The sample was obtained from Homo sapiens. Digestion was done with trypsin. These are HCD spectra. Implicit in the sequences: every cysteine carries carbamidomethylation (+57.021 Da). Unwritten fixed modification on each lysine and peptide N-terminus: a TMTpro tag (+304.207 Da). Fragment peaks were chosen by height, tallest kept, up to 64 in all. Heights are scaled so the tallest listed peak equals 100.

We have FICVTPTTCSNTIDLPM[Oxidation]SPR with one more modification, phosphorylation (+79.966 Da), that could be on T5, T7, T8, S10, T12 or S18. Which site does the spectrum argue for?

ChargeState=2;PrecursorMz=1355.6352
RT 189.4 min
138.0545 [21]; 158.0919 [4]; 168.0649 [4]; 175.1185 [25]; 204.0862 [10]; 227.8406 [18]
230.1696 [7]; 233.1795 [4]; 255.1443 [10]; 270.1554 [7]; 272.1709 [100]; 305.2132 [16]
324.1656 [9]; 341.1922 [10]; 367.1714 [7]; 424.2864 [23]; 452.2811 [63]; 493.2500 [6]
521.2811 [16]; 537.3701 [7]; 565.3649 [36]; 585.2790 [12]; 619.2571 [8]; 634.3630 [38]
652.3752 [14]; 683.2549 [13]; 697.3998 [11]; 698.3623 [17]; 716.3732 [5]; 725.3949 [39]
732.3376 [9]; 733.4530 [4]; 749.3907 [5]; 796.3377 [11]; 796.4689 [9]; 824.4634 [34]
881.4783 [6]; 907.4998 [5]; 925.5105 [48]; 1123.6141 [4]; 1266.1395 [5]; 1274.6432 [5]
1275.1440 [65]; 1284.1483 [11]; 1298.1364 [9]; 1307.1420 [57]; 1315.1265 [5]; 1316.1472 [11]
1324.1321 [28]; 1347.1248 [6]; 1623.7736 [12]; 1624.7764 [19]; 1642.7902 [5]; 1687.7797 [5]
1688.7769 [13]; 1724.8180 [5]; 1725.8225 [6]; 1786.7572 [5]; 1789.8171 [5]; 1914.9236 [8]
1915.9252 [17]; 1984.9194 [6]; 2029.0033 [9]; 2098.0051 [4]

Agreement with y5 at 683.2549, y6 at 796.3377 and b14 at 1914.9236 is found for S18 but not for T12. There is a fit between y5 at 683.2549, y6 at 796.3377 and b14 at 1914.9236 and S18, and none between y5 at 683.2549, y6 at 796.3377 and b14 at 1914.9236 and S10. y5 at 683.2549, y6 at 796.3377 and b14 at 1914.9236 can be explained by S18 but not by T8. The site is S18: FICVTPTTCSNTIDLPM[Oxidation]S[Phospho]PR.

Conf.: 99%
Identified fragments: y1 175.1185; y2 272.1709; y5 683.2549; y6 796.3377; b1 452.2811; b2 565.3649; b3 725.3949; b4 824.4634; b5 925.5105; b7 1123.6141; b14 1914.9236; y1-NH3 158.0919; y2-NH3 255.1443; y3-H3PO4 341.1922; y5-H3PO4 585.2790; y5-CH4SO 619.2571; y6-H3PO4 698.3623; y6-CH4SO 732.3376; y15-H3PO4 1687.7797; b5-H2O 907.4998; a1 424.2864; a2 537.3701; a3 697.3998; a4 796.4689; precursor-NH3++ 1347.1248; tag ion 305.2132; b14 iso1 1915.9252